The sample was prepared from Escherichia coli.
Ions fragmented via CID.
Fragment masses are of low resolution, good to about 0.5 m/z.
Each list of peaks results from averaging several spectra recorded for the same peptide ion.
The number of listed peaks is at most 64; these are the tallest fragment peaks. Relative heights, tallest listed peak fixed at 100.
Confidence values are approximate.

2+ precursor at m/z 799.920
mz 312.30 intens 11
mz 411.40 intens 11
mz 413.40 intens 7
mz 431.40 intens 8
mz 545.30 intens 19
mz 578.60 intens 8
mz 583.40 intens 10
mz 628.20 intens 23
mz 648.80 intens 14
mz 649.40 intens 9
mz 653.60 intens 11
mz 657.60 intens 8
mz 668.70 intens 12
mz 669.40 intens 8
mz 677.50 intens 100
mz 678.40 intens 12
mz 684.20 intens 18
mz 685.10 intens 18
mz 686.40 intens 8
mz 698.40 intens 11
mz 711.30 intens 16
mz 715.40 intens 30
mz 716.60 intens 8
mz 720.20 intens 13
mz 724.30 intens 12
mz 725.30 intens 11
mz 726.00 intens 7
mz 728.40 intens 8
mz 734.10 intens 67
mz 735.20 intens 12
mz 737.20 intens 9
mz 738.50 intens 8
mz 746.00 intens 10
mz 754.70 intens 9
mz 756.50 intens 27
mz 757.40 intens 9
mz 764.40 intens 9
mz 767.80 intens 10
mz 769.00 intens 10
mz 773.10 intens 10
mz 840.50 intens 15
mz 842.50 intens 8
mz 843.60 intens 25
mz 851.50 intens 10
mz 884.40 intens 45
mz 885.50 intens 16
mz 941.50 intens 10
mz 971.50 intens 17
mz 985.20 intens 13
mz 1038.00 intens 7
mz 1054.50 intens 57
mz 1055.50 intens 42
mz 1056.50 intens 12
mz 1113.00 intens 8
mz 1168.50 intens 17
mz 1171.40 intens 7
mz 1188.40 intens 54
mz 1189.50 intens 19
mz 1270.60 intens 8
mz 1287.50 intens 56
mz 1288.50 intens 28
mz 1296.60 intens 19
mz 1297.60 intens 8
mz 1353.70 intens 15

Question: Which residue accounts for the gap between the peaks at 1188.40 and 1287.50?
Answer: The difference is 99.10, which corresponds to valine (V), residue mass 99.07.

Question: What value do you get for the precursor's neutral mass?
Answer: First m/z − 1.00728, then × 2: 1597.825 Da.

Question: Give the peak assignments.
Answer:
* 431.40 = y4
* 545.30 = y5
* 715.40 = y7
* 843.60 = y8
* 971.50 = y10
* 1188.40 = y12
* 1287.50 = y13
* 312.30 = b3
* 411.40 = b4
* 628.20 = b6
* 685.10 = b7
* 756.50 = b8
* 884.40 = b9
* 941.50 = b10
* 1054.50 = b11
* 1168.50 = b12
* 1296.60 = b13
* 1353.70 = b14
* 1171.40 = y12-NH3
* 1270.60 = y13-NH3
* 716.60 = y7 isotope
* 757.40 = b8 isotope
* 885.50 = b9 isotope
* 1055.50 = b11 isotope
* 1189.50 = y12 isotope
* 1288.50 = y13 isotope
* 1297.60 = b13 isotope

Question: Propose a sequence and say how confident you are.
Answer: {"VVIVGC[Carbamidomethyl]GAQGLNQGLN": "confident, 99%"}

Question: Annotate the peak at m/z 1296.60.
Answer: m/z 1296.60 is assigned as b13, that is, the first 13 residues (VVIVGCGAQGLNQ), charge 1+.

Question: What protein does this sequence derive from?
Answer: Ketol-acid reductoisomerase (NADP(+)) (ilvC, P05793), residues 40 to 55.